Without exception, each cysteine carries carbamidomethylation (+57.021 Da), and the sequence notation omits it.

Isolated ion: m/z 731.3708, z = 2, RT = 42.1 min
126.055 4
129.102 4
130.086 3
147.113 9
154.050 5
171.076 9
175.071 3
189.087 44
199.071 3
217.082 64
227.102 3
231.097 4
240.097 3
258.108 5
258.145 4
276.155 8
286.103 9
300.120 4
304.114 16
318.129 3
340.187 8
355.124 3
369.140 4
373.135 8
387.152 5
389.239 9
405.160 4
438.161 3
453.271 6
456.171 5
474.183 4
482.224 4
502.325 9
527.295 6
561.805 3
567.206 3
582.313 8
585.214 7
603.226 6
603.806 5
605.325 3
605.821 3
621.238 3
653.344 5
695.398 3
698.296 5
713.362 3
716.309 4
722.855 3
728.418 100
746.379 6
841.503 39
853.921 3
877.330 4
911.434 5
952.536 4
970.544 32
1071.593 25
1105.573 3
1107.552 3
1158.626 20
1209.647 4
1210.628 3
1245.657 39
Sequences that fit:
#1 SESSTELPELLEK [99%]
Mods: none; Molecular formula: C62H104N14O26; Calculated mass: 1460.7246 Da; Neutral mass: 1460.727 Da
Matched peaks:
y1 +K	147.113
y2 +E	276.155
y3 +L	389.239
y4 +L	502.325
y6 +PE	728.418
y7 +L	841.503
y8 +E	970.544
y9 +T	1071.593
y10 +S	1158.626
y11 +S	1245.657
b2 +SE	217.082
b3 +S	304.114
b6 +STE	621.238
y1-H2O	129.102
y1-NH3	130.086
y2-H2O	258.145
y8-H2O	952.536
y9-H2O++	527.295
b2-H2O	199.071
b3-H2O	286.103
b4-H2O	373.135
b5-H2O	474.183
b6-H2O	603.226
b7-H2O	716.309
a2	189.087
prec-NH3++	722.855
internal SS	175.071
internal PE	227.102
internal TE	231.097
internal STE-H2O	300.120
internal STE	318.129
internal ELP	340.187
internal ESST	405.160
internal LPEL	453.271
internal PELLE	582.313

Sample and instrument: Organism of origin: Scophthalmus maximus. Peptides were produced with trypsin as the protease. Precursors were fragmented using HCD; instrument: Q Exactive HF.